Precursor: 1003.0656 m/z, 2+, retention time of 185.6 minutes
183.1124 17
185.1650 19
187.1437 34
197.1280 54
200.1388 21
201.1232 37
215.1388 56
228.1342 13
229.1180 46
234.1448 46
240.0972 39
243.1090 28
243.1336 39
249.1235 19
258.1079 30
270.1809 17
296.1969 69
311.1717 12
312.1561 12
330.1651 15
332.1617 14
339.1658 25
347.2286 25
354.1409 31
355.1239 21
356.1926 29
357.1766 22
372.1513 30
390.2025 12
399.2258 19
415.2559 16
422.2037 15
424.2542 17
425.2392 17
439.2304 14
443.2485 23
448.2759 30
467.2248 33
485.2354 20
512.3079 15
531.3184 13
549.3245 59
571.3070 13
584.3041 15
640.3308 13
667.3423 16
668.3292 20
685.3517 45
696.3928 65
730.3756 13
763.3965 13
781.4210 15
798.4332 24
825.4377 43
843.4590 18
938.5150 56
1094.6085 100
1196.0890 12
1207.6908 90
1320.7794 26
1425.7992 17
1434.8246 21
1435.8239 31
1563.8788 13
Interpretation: LTVEQNILGVLEFTTLSK
Certainty: 99%
PTMs: none
Chemical formula: C91H153N21O29
Bonds covered: 13 of 17
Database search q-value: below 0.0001
Protein: ABC transporter, ATP-binding protein (CT1901, Q8KB88)
Location: 97-114
Taxon: Chlorobaculum tepidum
Order taken from the database: L1-T2, V3-E4, G9-V10, S17-K18
Peak annotations:
183.1124 → int. TV-H2O
187.1437 → a2
197.1280 → b2-H2O
200.1388 → int. NI-CO
201.1232 → int. TV
215.1388 → b2
228.1342 → int. NI
229.1180 → int. VE
234.1448 → y2
240.0972 → int. EQ-H2O
243.1090 → int. QN
243.1336 → int. LE
249.1235 → int. FT
258.1079 → int. EQ
270.1809 → int. LGV
296.1969 → b3-H2O
312.1561 → int. TVE-H2O
330.1651 → int. TVE
339.1658 → int. VEQ-H2O
347.2286 → y3
354.1409 → int. EQN-H2O
356.1926 → int. QNI
357.1766 → int. VEQ
372.1513 → int. EQN
390.2025 → int. LEF
399.2258 → int. GVLE
415.2559 → a4
425.2392 → b4-H2O
443.2485 → b4
448.2759 → y4
485.2354 → int. EQNI
531.3184 → y5-H2O
549.3245 → y5
571.3070 → b5
667.3423 → b6-H2O
668.3292 → b6-NH3
685.3517 → b6
696.3928 → y6
798.4332 → b7
825.4377 → y7
938.5150 → y8
1094.6085 → y10
1207.6908 → y11
1320.7794 → y12
1434.8246 → y13
1435.8239 → y13 iso1

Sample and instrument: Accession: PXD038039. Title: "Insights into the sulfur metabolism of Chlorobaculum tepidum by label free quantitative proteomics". The sample was prepared from Chlorobaculum tepidum TLS. Sample details: material: whole cell lysate; time: 40 hours post incubation. Peptides were produced with trypsin as the protease. Tandem mass spectra were obtained by HCD.